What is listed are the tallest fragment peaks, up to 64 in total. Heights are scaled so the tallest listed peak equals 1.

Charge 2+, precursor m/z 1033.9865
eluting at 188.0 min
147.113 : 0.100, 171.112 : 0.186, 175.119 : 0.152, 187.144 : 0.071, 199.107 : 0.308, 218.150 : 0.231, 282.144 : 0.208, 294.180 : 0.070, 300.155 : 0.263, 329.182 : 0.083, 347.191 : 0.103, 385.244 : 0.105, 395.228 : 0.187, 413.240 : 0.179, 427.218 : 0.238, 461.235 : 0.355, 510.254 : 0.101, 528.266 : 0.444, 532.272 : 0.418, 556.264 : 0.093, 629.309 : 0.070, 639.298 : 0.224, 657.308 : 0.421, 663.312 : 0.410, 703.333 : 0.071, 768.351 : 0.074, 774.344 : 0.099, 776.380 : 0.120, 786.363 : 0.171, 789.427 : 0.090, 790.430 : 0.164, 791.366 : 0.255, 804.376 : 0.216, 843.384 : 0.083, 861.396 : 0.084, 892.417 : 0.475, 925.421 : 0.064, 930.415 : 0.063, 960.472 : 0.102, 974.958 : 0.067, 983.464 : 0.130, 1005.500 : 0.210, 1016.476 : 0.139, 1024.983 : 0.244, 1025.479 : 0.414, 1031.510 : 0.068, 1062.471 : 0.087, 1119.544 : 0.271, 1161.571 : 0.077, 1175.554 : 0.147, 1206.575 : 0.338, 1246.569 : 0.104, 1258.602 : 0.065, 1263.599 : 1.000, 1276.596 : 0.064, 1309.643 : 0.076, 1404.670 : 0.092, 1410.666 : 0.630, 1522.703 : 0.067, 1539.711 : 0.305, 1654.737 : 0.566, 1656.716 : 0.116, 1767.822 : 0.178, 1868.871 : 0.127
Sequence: TPTLDEFGSNLTQMANEAK (prob. 0.99)
Precursor mass error: -2.0 ppm; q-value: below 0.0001; Residues the ladder does not order: none
Labelled peaks:
147.113 : 0.100 y1, 171.112 : 0.186 a2, 175.119 : 0.152 ?, 187.144 : 0.071 ?, 199.107 : 0.308 b2, 218.150 : 0.231 y2, 282.144 : 0.208 b3-H2O, 294.180 : 0.070 ?, 300.155 : 0.263 b3, 329.182 : 0.083 y3-H2O, 347.191 : 0.103 y3, 385.244 : 0.105 a4, 395.228 : 0.187 b4-H2O, 413.240 : 0.179 b4, 427.218 : 0.238 internal PTLD, 461.235 : 0.355 y4, 510.254 : 0.101 b5-H2O, 528.266 : 0.444 b5, 532.272 : 0.418 y5, 556.264 : 0.093 internal PTLDE, 629.309 : 0.070 a6, 639.298 : 0.224 b6-H2O, 657.308 : 0.421 b6, 663.312 : 0.410 y6, 703.333 : 0.071 internal PTLDEF, 768.351 : 0.074 ?, 774.344 : 0.099 y7-NH3, 776.380 : 0.120 a7, 786.363 : 0.171 b7-H2O, 789.427 : 0.090 ?, 790.430 : 0.164 ?, 791.366 : 0.255 y7, 804.376 : 0.216 b7, 843.384 : 0.083 b8-H2O, 861.396 : 0.084 b8, 892.417 : 0.475 y8, 925.421 : 0.064 ?, 930.415 : 0.063 b9-H2O, 960.472 : 0.102 ?, 974.958 : 0.067 y18-NH3²⁺, 983.464 : 0.130 y18²⁺, 1005.500 : 0.210 y9, 1016.476 : 0.139 ?, 1024.983 : 0.244 precursor-H2O²⁺, 1025.479 : 0.414 precursor-NH3²⁺, 1031.510 : 0.068 ?, 1062.471 : 0.087 b10, 1119.544 : 0.271 y10, 1161.571 : 0.077 ?, 1175.554 : 0.147 b11, 1206.575 : 0.338 y11, 1246.569 : 0.104 y12-NH3, 1258.602 : 0.065 b12-H2O, 1263.599 : 1.000 y12, 1276.596 : 0.064 b12, 1309.643 : 0.076 ?, 1404.670 : 0.092 b13, 1410.666 : 0.630 y13, 1522.703 : 0.067 ?, 1539.711 : 0.305 y14, 1654.737 : 0.566 y15, 1656.716 : 0.116 ?, 1767.822 : 0.178 y16, 1868.871 : 0.127 y17

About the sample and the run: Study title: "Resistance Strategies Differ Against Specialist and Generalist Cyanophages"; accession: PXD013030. Sample conditions: organism: Synechococcus; treatment: cyanophage infection. Digestion protease: trypsin. Precursors were fragmented using HCD; instrument: Q Exactive.